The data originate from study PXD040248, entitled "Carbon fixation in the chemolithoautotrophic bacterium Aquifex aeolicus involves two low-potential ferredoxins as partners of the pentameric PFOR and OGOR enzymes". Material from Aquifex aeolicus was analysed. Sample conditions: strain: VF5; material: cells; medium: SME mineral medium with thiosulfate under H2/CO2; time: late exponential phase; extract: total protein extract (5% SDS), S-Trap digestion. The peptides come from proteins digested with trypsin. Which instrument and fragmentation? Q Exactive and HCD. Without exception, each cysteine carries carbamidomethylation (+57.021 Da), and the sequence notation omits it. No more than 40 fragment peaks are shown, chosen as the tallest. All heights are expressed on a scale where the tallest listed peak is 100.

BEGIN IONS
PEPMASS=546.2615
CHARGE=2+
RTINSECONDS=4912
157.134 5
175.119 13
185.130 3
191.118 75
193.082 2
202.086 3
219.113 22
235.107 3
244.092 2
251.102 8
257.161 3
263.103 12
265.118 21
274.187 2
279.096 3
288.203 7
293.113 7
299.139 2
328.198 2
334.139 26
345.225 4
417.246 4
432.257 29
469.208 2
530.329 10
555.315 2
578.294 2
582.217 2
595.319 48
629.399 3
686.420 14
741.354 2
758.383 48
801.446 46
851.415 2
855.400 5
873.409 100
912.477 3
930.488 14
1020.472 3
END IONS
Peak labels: y1 = 175.119; a2 = 191.118; b2 = 219.113; internal FD-28 = 235.107; internal YS = 251.102; y2-17 = 257.161; internal FD = 263.103; y2 = 274.187; internal DY = 279.096; y3-17 = 328.198; b3 = 334.139; y3 = 345.225; y4 = 432.257; y5-17 = 578.294; y5 = 595.319; y6-17 = 741.354; y6 = 758.383; y7-18 = 855.400; y7 = 873.409; y8 = 1020.472
Ranked matches:
1. AFDYYSAVR (99%)
PTMs: none; Chemical formula: C51H70N12O15; Mass error: +0.1 ppm; Explained intensity: 73%; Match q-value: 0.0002; Protein match: Isocitrate dehydrogenase [NADP] (icd, O67480); Protein's organism: Aquifex aeolicus; Residues whose order the peaks leave open: none